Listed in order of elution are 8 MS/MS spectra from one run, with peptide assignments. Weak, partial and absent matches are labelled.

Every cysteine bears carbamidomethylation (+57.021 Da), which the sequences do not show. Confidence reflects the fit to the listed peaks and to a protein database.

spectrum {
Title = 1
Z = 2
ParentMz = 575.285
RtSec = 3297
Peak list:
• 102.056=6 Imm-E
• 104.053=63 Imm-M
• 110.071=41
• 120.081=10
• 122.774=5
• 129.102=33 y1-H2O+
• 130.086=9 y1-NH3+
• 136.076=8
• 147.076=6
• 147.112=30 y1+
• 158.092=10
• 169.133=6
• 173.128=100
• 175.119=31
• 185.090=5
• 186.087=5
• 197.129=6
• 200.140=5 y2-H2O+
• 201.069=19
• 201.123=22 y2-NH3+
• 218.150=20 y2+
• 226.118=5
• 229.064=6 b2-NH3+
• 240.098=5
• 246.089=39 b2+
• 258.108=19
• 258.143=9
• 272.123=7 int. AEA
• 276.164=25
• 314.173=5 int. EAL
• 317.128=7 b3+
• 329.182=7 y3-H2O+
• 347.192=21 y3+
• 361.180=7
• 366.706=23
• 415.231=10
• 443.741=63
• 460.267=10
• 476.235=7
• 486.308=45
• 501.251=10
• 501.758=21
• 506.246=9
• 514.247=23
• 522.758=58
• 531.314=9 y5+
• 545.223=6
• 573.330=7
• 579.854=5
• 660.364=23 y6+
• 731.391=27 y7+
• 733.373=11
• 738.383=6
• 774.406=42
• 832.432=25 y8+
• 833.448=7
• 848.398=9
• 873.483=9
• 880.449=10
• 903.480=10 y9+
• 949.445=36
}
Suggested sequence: MNATAEALEAK as its M+1 isotope (prob. 99%)
PTMs: none
Calculated mass: 1147.5543 Da
Observed mass: 1148.555 Da (M+1 peak)

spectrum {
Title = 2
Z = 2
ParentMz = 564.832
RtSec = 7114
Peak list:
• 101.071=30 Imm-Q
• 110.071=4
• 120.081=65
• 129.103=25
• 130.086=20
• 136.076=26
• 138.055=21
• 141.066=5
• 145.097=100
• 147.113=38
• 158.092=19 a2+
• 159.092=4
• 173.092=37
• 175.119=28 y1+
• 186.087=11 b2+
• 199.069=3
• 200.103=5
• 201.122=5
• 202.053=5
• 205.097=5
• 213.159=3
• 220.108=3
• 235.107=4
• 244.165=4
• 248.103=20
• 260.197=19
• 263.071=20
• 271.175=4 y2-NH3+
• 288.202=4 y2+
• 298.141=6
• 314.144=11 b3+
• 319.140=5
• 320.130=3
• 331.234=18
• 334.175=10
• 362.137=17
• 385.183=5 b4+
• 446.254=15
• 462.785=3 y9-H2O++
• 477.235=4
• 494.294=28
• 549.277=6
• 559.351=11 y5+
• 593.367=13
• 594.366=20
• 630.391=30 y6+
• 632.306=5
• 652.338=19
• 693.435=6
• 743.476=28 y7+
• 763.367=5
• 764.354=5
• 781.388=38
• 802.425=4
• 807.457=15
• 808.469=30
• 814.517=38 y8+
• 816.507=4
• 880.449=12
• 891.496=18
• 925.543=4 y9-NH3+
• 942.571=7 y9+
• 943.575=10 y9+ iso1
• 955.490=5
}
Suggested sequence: NAQALASALLR as its M+1 isotope (prob. 99%)
PTMs: none
Calculated mass: 1126.6459 Da
Observed mass: 1127.649 Da (M+1 peak)

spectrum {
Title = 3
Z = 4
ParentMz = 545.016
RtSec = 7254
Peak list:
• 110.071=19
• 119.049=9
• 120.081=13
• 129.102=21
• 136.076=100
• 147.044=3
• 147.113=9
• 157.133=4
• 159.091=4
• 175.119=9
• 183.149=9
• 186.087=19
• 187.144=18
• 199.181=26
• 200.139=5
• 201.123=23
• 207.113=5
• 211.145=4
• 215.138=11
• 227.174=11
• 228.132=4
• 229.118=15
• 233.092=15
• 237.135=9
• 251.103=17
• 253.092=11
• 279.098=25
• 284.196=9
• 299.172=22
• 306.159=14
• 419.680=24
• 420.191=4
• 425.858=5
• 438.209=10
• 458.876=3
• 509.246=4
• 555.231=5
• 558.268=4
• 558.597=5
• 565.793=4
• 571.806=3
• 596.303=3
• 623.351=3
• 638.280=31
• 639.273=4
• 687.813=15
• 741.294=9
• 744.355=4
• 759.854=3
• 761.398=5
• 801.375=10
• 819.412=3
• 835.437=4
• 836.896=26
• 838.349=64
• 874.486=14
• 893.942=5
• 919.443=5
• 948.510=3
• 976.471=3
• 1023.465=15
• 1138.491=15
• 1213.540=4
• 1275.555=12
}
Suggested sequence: unknown
Observed mass: 2176.035 Da

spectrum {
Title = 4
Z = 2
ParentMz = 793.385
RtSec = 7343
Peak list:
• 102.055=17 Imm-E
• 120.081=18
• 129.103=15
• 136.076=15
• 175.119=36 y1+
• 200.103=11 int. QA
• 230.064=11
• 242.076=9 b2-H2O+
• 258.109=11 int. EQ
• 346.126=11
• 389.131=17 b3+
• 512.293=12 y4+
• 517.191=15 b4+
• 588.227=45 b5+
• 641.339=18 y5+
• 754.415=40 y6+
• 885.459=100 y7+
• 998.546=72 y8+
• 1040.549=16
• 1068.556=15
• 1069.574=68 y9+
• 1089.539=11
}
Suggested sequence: (+43.01)-SEEQAIMIESLHR (prob. 90%)
PTMs: carbamylation on the N-terminus
Calculated mass: 1584.7566 Da
Observed mass: 1584.755 Da

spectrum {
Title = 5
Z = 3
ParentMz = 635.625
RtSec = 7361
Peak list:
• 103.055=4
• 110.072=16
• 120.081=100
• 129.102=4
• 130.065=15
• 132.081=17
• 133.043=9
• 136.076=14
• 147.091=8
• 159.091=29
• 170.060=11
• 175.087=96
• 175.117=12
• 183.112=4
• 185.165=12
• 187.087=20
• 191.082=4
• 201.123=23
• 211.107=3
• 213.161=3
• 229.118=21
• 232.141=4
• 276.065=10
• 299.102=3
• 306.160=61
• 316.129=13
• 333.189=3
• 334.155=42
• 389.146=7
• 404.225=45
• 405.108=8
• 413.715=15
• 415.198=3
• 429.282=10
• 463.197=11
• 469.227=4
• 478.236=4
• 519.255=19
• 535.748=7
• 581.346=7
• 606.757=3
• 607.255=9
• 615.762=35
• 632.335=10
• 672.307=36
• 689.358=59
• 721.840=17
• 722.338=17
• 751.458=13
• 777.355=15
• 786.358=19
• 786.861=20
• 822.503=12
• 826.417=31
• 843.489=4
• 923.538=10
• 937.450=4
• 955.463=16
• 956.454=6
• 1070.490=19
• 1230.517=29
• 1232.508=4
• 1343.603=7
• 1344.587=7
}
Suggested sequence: not identified
Observed mass: 1903.853 Da

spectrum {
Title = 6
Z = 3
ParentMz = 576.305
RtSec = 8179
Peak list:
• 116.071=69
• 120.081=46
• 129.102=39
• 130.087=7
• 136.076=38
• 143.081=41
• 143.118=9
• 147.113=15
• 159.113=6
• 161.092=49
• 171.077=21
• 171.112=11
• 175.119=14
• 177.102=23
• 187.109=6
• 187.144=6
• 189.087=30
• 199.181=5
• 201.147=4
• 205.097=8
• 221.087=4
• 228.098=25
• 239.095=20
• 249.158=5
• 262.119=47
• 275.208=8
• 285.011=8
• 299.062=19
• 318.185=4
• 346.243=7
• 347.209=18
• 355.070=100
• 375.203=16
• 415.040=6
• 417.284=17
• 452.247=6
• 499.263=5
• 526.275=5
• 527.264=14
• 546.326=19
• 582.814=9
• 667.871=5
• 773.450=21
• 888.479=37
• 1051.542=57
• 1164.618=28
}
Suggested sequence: unidentified
Observed mass: 1725.893 Da

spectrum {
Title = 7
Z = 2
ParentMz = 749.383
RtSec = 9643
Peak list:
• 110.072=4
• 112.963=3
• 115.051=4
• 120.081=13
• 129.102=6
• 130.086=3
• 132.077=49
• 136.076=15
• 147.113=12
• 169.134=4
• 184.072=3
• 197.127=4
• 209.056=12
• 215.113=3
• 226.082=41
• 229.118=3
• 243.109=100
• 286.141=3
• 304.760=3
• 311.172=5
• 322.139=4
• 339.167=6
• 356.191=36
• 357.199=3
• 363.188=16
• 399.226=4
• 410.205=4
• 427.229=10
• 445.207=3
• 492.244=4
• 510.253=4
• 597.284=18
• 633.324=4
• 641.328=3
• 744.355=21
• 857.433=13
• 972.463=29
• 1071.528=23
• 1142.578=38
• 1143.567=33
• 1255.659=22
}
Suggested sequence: none found
Observed mass: 1496.751 Da

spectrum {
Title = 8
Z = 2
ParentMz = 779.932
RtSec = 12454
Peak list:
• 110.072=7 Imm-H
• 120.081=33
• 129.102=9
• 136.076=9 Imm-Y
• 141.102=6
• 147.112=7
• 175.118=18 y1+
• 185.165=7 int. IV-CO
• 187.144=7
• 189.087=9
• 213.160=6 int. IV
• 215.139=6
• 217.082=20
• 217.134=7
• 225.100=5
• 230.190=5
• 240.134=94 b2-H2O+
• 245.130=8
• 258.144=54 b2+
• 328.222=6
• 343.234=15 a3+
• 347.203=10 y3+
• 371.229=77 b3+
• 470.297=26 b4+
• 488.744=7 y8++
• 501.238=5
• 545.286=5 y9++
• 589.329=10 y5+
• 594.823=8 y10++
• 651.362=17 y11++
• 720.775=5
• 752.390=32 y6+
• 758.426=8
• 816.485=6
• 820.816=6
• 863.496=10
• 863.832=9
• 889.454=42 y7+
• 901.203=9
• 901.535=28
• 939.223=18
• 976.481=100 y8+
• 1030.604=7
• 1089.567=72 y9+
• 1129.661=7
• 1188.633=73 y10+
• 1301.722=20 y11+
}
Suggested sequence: (+43.01)-TLIVLSHYLETAR (prob. 85%)
PTMs: carbamylation on the N-terminus
Calculated mass: 1557.8515 Da
Observed mass: 1557.849 Da

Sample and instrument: Protease: trypsin. Note that the instrument was Q Exactive.